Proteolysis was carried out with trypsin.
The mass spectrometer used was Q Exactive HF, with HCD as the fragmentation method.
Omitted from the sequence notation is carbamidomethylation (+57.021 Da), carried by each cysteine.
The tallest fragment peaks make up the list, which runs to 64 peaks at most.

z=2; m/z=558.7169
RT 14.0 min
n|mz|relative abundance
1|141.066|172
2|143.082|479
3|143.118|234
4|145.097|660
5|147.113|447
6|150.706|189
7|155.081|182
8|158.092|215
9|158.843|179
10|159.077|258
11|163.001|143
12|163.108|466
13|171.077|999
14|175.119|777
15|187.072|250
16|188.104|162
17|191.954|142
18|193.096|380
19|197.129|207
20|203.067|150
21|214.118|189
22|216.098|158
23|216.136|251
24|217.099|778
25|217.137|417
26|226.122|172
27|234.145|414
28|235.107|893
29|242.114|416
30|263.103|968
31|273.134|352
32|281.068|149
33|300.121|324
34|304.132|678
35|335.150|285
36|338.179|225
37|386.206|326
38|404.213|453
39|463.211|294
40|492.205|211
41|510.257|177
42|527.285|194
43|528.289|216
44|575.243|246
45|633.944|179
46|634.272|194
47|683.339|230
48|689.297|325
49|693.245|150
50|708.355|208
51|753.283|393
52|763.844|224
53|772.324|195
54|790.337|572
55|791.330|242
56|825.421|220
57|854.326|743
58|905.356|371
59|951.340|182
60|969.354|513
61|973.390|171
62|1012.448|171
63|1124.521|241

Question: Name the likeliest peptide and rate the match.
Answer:
  FDTNM(+15.99)RSDD [near certain]

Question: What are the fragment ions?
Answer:
ion	m/z
b2	263.103
a2	235.107
y7	854.326
y7-CH4SO	790.337
y8	969.354
y6	753.283
y8-CH4SO	905.356
y5-CH4SO	575.243
y4	492.205
y8-H2O	951.340

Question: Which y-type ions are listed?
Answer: y4, y6, y7 and y8.

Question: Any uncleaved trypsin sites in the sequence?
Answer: 1: after R6.

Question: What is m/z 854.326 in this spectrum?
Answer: At m/z 854.326: y7, corresponding to the last 7 residues (TNMRSDD), charge 1+.